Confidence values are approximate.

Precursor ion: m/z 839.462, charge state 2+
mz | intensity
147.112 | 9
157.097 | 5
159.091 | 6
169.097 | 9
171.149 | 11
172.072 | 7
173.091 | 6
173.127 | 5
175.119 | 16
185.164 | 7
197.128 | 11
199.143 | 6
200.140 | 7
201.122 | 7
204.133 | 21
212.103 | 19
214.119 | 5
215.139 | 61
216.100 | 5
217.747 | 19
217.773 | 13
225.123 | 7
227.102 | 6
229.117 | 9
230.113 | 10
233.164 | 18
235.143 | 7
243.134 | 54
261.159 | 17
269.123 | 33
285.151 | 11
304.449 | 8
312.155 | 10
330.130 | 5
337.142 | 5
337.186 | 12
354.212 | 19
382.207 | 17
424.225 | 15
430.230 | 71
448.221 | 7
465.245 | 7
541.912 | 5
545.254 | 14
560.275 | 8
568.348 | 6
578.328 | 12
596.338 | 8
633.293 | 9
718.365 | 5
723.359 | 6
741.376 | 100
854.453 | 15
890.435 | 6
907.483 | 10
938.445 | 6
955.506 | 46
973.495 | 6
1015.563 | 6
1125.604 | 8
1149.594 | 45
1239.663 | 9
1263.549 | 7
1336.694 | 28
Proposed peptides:
1. EIVPNGITLPVDPEGK, highly likely, 90%
Mods: none; Molecular formula: C75H124N18O25; Monoisotopic mass: 1676.8985 Da; Intensity explained: 58%; Bond coverage: 11 of 15; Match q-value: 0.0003; Source protein: Heterogeneous nuclear ribonucleoprotein F (HNRNPF, P52597); Position in protein: 135-150; Precursor neutral mass: 1676.909 Da
Explained peaks:
147.11,y1
204.13,y2
430.23,y4
545.25,y5
741.38,y7
854.45,y8
955.51,y9
1125.60,y11
1239.66,y12
1336.69,y13
243.13,b2
723.36,y7-H2O
225.12,b2-H2O
215.14,a2
172.07,int NG
197.13,int VP
212.10,int PN
227.10,int PE
269.12,int PNG
312.16,int PVD
382.21,int PNGI
596.34,int PNGITL

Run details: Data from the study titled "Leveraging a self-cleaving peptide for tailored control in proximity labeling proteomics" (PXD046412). organism=Homo sapiens. Sample details: material: cells; extract: streptavidin pull-down of biotinylated proteins. Enzyme used for proteolysis: trypsin. Instrument = Q Exactive HF. Where isotope peaks gave a fragment's charge, it was converted to its singly charged m/z.